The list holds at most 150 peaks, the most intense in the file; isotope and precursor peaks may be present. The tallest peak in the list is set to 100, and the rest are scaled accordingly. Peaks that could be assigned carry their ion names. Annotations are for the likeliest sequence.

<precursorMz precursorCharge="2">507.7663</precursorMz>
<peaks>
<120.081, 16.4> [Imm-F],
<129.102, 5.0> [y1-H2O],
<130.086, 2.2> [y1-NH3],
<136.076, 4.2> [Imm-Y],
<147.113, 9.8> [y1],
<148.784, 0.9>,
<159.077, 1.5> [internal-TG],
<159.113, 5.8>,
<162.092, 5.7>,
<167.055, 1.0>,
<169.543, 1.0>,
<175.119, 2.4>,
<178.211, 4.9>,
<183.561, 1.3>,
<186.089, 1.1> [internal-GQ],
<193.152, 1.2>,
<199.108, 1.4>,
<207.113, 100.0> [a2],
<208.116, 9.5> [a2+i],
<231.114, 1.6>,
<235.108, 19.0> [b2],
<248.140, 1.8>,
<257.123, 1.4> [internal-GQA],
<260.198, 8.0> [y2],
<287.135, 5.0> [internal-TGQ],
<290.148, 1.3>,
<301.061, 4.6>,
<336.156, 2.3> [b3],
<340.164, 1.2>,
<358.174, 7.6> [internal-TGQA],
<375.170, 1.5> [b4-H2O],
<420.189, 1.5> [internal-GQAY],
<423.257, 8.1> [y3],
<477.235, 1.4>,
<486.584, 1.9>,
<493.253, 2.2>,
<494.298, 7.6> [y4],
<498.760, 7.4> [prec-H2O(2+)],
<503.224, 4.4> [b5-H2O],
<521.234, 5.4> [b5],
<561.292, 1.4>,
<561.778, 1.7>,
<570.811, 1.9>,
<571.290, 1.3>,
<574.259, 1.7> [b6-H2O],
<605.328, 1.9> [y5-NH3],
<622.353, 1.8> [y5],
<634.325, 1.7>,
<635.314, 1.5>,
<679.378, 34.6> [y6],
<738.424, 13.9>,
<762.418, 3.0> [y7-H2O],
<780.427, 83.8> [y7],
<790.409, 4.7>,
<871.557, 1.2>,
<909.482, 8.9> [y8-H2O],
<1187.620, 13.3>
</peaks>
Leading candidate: SFTGQAYLK (confidence 99%)
PTMs: none; Bond coverage: 7 of 8; Precursor neutral mass: 1013.518 Da; Order not fixed by the main ion series: S1-F2

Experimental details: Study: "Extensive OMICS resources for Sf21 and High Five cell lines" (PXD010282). Organisms in this study: Spodoptera frugiperda and Trichoplusia ni. The sample: strain: High Five; material: cells; extract: tryptic peptides, high pH reversed-phase prefractionated; method: MaxQuant Andromeda peak list, HCD FTMS. Digestion: trypsin. Fragments with a clear isotope pattern were recalculated as singly charged ions.